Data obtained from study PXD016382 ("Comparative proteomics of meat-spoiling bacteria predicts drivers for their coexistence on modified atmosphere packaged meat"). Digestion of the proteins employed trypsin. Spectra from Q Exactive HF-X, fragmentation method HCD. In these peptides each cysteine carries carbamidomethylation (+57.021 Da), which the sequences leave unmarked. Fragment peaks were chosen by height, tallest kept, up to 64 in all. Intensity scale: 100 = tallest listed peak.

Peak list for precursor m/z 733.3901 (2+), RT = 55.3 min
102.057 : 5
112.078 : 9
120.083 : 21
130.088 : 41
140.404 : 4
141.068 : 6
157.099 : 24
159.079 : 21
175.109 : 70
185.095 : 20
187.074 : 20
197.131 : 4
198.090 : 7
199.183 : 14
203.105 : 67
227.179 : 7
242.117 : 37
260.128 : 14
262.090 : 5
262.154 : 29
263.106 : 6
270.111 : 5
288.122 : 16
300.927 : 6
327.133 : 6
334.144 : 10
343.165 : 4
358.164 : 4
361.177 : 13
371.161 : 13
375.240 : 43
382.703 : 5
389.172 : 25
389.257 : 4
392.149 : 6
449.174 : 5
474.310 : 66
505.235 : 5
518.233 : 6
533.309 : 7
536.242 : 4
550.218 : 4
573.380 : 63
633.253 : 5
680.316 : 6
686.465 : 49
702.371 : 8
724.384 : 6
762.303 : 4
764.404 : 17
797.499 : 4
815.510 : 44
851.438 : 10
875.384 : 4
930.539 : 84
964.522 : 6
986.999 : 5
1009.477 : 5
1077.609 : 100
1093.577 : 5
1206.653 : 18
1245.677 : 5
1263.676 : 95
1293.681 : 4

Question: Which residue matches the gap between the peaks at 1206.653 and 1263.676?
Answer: With a residue mass of 57.021, glycine (G) matches the gap of 57.023.

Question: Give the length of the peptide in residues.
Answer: Residues: 13.

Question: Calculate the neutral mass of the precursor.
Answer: 1464.766 Da, which is the difference m/z − 1.00728 multiplied by 2.

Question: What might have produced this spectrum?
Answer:
1. TTGEFDELVVLSR	near certain, 99%

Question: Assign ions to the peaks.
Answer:
102.057: imm E
120.083: imm F
141.068: TG-H2O internal
159.079: TG internal
175.109: a_2+
185.095: b_2-H2O+
187.074: GE internal
203.105: b_2+
242.117: b_3-H2O+
260.128: b_3+
262.154: y_2+
263.106: FD internal
270.111: TGE-H2O internal
288.122: TGE internal
334.144: GEF internal
358.164: DEL internal
361.177: a_4+
371.161: b_4-H2O+
375.240: y_3+
389.172: b_4+
392.149: EFD internal
449.174: GEFD internal
474.310: y_4+
505.235: FDEL internal
518.233: b_5-H2O+
536.242: b_5+
573.380: y_5+
686.465: y_6+
724.384: p-H2O++
762.303: b_7-H2O+
797.499: y_7-H2O+
815.510: y_7+
875.384: b_8-H2O+
930.539: y_8+
1077.609: y_9+
1206.653: y_10+
1263.676: y_11+

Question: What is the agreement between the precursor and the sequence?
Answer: m/z calculated: 733.3803. Resulting error: +13.4 ppm.

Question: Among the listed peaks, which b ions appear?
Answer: b2, b3, b4 and b5.

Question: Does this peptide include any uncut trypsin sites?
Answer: Missed cleavages: none.